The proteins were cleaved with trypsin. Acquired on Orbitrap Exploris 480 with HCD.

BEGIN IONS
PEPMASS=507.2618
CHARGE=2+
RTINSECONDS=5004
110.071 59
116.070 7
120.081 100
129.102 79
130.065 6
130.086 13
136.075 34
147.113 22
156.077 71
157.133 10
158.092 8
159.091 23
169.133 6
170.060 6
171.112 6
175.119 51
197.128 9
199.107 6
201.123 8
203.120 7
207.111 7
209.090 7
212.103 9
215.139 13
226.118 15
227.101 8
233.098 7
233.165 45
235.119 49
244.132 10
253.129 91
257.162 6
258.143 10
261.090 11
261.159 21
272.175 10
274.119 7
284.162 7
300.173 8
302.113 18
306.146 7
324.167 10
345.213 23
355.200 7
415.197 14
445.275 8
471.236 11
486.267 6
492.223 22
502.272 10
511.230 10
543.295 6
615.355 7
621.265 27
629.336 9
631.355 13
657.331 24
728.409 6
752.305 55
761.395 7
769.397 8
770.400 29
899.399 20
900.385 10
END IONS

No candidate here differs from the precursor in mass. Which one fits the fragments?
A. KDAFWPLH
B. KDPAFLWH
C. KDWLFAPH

The answer is C.

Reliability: near certain, 98%
Fragment annotation:
156.077 y1
253.129 y2
324.167 y3
471.236 y4
770.400 y6
244.132 b2
543.295 b4
761.395 b6
235.119 y2-H2O
226.118 b2-H2O
227.101 b2-NH3
415.197 int. DWL
110.071 imm. H
120.081 imm. F
159.091 imm. W